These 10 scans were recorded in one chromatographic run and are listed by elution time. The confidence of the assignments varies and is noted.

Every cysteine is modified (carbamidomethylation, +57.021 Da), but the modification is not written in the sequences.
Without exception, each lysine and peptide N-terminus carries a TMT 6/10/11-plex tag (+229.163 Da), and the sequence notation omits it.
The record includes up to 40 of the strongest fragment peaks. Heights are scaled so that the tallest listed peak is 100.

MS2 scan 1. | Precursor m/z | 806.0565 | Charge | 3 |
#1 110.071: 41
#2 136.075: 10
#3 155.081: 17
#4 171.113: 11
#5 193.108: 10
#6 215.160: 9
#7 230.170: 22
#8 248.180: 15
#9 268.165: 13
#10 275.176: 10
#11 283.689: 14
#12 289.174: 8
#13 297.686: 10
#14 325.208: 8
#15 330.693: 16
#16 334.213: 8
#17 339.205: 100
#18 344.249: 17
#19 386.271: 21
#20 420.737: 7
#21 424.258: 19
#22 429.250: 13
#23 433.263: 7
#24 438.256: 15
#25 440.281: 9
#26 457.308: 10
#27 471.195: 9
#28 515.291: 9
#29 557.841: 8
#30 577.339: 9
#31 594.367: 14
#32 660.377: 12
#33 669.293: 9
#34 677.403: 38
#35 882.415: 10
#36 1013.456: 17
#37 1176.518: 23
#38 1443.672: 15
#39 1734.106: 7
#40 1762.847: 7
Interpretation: RAHT(+79.97)PTPGIYMGRPTHSGGGG - 98%
Elemental formula: C97[13C]4H160N32[15N]O32PS
Theoretical neutral mass: 2415.1470 Da
Protein's organism: Homo sapiens
Measured neutral mass: 2415.148 Da
Order not fixed by the main ion series: T4-T6, P7-I9, G12-R13, P14-T15, H16-G21
Annotated peaks:
110.07: Imm-H
136.08: Imm-Y
155.08: int. PG
171.11: int. GI
230.17: tag ion
268.17: int. PGI
289.17: b3-NH3^2+
297.69: b3^2+
339.21: b4-H3PO4^2+
386.27: b1
438.26: b6-H3PO4^2+
440.28: b2-NH3
457.31: b2
471.20: y6
515.29: b8-H3PO4^2+
577.34: b3-NH3
594.37: b3
669.29: y8
677.40: b4-H3PO4
882.42: y10
1013.46: y11
1176.52: y12
1443.67: y15

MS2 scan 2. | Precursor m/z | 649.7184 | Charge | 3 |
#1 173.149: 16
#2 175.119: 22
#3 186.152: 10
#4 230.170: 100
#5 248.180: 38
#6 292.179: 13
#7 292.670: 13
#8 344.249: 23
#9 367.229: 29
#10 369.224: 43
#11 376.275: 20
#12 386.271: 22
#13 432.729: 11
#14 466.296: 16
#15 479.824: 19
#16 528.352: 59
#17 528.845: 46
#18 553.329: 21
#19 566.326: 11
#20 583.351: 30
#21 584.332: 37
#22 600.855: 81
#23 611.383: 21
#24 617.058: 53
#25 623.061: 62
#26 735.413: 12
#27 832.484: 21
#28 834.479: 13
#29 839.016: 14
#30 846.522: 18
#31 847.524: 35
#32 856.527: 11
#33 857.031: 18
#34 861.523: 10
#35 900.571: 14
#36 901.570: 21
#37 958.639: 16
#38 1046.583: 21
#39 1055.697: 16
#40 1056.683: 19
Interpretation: RQS(+79.97)PLPPQKK with an M+1 precursor - 80%; or RQ(+0.98)S(+79.97)PLPPQKK - 15%
The extra dalton could be deamidation or an isotope peak.
Protein's organism: Homo sapiens
Measured neutral mass: 1946.133 Da (M+1 peak)
Annotated peaks (first sequence):
230.17: tag ion
292.18: b3-H3PO4^2+
376.28: y1
386.27: b1
479.82: y4^2+
528.35: y5^2+
583.35: b3-H3PO4
958.64: y4
1055.70: y5

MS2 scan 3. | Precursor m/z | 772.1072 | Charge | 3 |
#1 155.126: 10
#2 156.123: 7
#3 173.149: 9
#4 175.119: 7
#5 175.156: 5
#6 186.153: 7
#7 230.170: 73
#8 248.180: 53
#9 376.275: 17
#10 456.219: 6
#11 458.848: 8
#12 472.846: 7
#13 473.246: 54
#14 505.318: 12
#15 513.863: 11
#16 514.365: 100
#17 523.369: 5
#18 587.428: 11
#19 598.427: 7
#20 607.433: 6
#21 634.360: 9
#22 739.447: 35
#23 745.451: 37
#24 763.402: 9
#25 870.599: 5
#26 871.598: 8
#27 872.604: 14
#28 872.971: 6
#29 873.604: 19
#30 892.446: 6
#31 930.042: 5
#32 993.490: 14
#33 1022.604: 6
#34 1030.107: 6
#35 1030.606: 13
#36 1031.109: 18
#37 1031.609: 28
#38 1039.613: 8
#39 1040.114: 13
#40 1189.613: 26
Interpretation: KKTPVT(+79.97)EQ(+0.98)EEK - 85%
Elemental formula: C88[13C]16H177N18[15N]4O33P
Theoretical neutral mass: 2313.3004 Da
Protein's organism: Homo sapiens
Measured neutral mass: 2313.300 Da
Order not fixed by the main ion series: P4-T6
Annotated peaks:
230.17: tag ion
376.28: y1
472.85: b2^2+
505.32: y2
514.37: b3-H2O^2+
523.37: b3^2+
587.43: b1
634.36: y3
739.45: p-H3PO4^3+
763.40: y4
892.45: y5

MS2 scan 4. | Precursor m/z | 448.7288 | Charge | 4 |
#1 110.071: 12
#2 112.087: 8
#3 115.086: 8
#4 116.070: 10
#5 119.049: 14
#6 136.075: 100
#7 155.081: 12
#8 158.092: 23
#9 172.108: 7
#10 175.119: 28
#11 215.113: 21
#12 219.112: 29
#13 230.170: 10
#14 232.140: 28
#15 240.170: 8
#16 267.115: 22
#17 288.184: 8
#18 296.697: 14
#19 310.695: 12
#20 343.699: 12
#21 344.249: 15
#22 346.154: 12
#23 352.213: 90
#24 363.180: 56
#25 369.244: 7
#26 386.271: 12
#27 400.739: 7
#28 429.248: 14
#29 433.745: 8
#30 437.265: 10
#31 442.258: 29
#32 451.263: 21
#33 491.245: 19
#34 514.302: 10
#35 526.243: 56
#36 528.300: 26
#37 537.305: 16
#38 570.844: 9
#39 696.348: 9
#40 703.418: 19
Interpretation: RPHT(+79.97)PTPGIYMGR - 99%
Elemental formula: C73[13C]4H124N22[15N]O22PS
Theoretical neutral mass: 1790.8854 Da
Protein's organism: Homo sapiens
Measured neutral mass: 1790.886 Da
Order not fixed by the main ion series: P2-H3, T4-P7, G8-I9
Annotated peaks:
110.07: Imm-H
112.09: Imm-R-NH3
136.08: Imm-Y
155.08: int. PG
158.09: y1-NH3
175.12: y1
215.11: y2-NH3
230.17: tag ion
232.14: y2
310.70: b3^2+
346.15: y3-NH3
352.21: b4-H3PO4^2+
363.18: y3
386.27: b1
400.74: b5-H3PO4^2+
451.26: b6-H3PO4^2+
491.25: b6-H2O^2+
526.24: y4
528.30: b8-H3PO4^2+
696.35: y6
703.42: b4-H3PO4

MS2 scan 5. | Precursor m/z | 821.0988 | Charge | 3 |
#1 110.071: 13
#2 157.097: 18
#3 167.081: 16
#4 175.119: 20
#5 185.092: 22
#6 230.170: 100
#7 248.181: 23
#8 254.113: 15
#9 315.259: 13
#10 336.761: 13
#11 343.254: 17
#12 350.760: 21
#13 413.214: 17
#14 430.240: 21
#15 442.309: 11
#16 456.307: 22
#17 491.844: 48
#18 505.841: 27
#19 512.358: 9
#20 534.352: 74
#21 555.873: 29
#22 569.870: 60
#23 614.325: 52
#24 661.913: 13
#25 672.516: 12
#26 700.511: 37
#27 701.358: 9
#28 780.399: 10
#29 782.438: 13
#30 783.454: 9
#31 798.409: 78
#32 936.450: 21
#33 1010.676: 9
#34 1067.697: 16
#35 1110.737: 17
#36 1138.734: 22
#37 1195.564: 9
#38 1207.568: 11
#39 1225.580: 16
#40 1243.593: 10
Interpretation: LKPGGVGAPSSSS(+79.97)PSPSPSAR - 85%; or LKPGGVGAPSSS(+79.97)SPSPSPSAR - 10%; or LKPGGVGAPSS(+79.97)SSPSPSPSAR - 5%
Positional isomers that this scan does not fully resolve.
Elemental formula: C97[13C]8H176N27[15N]2O36P
Theoretical neutral mass: 2460.2779 Da
Protein's organism: Homo sapiens
Measured neutral mass: 2460.275 Da
Order not fixed by the main ion series: P3-G5, P9-S10, S11-S13, P16-S17, P18-A20
Annotated peaks (first sequence):
157.10: int. GV
167.08: int. PS-H2O
175.12: y1
185.09: int. PS
230.17: tag ion
315.26: a1
343.25: b1
350.76: b2^2+
413.21: y4-NH3
430.24: y4
456.31: b5^2+
505.84: b6^2+
534.35: b7^2+
569.87: b8^2+
614.33: y6
661.91: b10^2+
672.52: a2
700.51: b2
701.36: y7
780.40: y8-H2O
783.45: b13-H3PO4^2+
798.41: y8
1010.68: b6
1067.70: b7
1110.74: a8
1138.73: b8
1225.58: y13-H3PO4

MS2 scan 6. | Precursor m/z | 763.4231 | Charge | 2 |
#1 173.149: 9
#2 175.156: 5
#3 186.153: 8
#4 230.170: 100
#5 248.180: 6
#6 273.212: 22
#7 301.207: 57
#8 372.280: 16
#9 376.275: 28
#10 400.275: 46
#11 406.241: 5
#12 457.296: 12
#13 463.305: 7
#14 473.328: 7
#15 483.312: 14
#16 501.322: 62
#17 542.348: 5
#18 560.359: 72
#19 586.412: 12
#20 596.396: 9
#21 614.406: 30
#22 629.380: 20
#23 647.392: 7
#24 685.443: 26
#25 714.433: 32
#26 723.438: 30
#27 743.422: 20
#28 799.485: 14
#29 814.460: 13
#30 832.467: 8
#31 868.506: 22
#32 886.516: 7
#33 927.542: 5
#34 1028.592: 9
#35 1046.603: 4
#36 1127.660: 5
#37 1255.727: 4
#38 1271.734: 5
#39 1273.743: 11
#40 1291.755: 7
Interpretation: AVTIANS(+79.97)PSK - 99%
Elemental formula: C58[13C]8H115N14[15N]2O22P
Theoretical neutral mass: 1524.8319 Da
Protein's organism: Homo sapiens
Measured neutral mass: 1524.832 Da
Order not fixed by the main ion series: none
Annotated peaks:
230.17: tag ion
273.21: a1
301.21: b1
372.28: a2
376.28: y1
400.28: b2
463.31: y2
473.33: a3
483.31: b3-H2O
501.32: b3
542.35: y3-H2O
560.36: y3
586.41: a4
596.40: b4-H2O
614.41: b4
629.38: y4-H3PO4
685.44: b5
714.43: p-H3PO4^2+
743.42: y5-H3PO4
799.49: b6
814.46: y6-H3PO4
868.51: b7-H3PO4
927.54: y7-H3PO4
1028.59: y8-H3PO4
1127.66: y9-H3PO4

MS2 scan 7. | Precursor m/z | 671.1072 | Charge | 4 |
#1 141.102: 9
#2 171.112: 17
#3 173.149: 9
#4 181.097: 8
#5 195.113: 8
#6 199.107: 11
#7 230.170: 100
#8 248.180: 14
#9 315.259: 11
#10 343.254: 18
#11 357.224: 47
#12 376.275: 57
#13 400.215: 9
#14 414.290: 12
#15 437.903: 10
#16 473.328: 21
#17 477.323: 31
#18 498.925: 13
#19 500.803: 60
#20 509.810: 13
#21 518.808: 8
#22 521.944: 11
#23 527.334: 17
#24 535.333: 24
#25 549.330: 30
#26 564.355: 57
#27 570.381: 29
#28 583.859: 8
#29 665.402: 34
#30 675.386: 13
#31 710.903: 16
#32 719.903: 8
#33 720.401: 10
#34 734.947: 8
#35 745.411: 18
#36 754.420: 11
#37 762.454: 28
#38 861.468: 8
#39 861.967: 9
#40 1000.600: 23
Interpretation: IACKS(+79.97)PQPDPVDTPASTK with an M+2 precursor - 85%
Elemental formula: C105[13C]12H195N25[15N]3O38PS
Theoretical neutral mass: 2678.3959 Da
Protein's organism: Homo sapiens
Measured neutral mass: 2680.400 Da (M+2 peak)
Order not fixed by the main ion series: C3-A15
Annotated peaks:
230.17: tag ion
315.26: a1
343.25: b1
376.28: y1
414.29: b2
477.32: y2
500.80: b5-H3PO4^2+
549.33: b6-H3PO4^2+
564.36: y3
1000.60: b5-H3PO4

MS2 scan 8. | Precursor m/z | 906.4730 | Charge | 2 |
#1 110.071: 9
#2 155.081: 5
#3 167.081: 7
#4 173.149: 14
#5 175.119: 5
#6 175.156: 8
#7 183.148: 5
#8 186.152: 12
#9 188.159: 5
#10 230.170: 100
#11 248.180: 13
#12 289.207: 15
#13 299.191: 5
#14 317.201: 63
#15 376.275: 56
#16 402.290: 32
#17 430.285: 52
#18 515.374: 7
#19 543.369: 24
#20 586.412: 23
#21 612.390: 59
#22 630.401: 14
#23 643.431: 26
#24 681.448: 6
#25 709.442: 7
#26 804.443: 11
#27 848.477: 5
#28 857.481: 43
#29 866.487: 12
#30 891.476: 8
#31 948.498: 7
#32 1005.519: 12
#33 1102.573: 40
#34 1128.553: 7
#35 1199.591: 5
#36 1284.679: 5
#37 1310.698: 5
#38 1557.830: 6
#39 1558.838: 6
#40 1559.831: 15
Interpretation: SILSPGGS(+79.97)CGPIK with an M+1 precursor - 75%; or SILS(+79.97)PGGSCGPIK with an M+1 precursor - 15%
Positional isomers that this scan does not fully resolve.
Protein's organism: Homo sapiens
Measured neutral mass: 1810.931 Da (M+1 peak)
Annotated peaks (first sequence):
155.08: int. PG
230.17: tag ion
289.21: a1
317.20: b1
376.28: y1
402.29: a2
430.29: b2
515.37: a3
543.37: b3
586.41: y3
612.39: b4-H2O
630.40: b4
643.43: y4
709.44: b5-H2O

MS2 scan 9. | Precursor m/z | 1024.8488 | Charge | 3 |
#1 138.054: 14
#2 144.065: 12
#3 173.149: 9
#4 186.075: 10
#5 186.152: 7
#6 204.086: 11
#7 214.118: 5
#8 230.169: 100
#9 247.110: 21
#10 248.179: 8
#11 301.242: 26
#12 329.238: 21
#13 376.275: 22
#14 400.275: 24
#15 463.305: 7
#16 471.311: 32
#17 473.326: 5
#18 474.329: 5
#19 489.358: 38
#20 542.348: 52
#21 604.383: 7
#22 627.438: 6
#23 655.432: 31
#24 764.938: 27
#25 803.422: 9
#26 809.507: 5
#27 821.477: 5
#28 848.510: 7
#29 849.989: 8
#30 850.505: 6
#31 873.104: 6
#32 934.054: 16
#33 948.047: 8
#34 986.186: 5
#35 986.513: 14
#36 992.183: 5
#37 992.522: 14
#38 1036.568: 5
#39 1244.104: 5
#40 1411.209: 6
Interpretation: VAAALPGMES(+79.97)TQDRSREDMIDIK with an M+1 precursor - 40%; or VAAALPGMESTQDRS(+79.97)REDMIDIK with an M+1 precursor - 25%; or VAAALPGMEST(+79.97)QDRSREDMIDIK with an M+1 precursor - 25%
Positional isomers that this scan does not fully resolve.
Protein's organism: Homo sapiens
Measured neutral mass: 3071.525 Da (M+1 peak)
Annotated peaks (first sequence):
214.12: int. AAA
230.17: tag ion
301.24: a1
329.24: b1
376.28: y1
400.28: b2
471.31: b3
489.36: y2
542.35: b4
604.38: y3
627.44: a5
655.43: b5
809.51: b7
848.51: y5

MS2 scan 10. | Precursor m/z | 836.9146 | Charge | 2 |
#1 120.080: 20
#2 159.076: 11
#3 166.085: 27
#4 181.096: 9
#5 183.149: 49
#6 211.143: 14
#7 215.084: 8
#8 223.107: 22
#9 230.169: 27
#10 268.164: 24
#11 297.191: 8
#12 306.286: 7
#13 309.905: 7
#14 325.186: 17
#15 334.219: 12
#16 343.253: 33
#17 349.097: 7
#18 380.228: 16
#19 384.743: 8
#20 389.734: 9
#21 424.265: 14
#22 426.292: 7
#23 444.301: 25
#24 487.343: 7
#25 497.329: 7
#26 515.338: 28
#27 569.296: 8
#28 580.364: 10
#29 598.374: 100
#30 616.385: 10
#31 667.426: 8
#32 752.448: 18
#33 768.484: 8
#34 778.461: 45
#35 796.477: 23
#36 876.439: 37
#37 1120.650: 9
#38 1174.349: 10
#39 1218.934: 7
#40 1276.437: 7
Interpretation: LTATPT(+79.97)PLGGMTGF - 50%; or LTAT(+79.97)PTPLGGMTGF - 45%
Positional isomers that this scan does not fully resolve.
Protein's organism: Homo sapiens
Measured neutral mass: 1671.815 Da
Annotated peaks (first sequence):
120.08: Imm-F
159.08: int. TG
166.09: y1
183.15: int. PL-CO
211.14: int. PL
223.11: y2
230.17: tag ion
268.16: int. PLG
325.19: int. PLGG
343.25: b1
426.29: b2-H2O
444.30: b2
487.34: a3
497.33: b3-H2O
515.34: b3
598.37: b4-H2O
616.39: b4
796.48: b6-H3PO4
876.44: b6-H2O
1120.65: b10-H3PO4

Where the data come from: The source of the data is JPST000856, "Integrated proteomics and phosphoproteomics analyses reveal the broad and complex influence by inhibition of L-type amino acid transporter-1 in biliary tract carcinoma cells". Sample source (organism): Homo sapiens. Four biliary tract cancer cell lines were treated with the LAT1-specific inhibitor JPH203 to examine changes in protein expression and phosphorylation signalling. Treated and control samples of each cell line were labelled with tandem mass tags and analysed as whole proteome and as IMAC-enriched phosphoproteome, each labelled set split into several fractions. The protease used was trypsin. Source instrument: Q Exactive.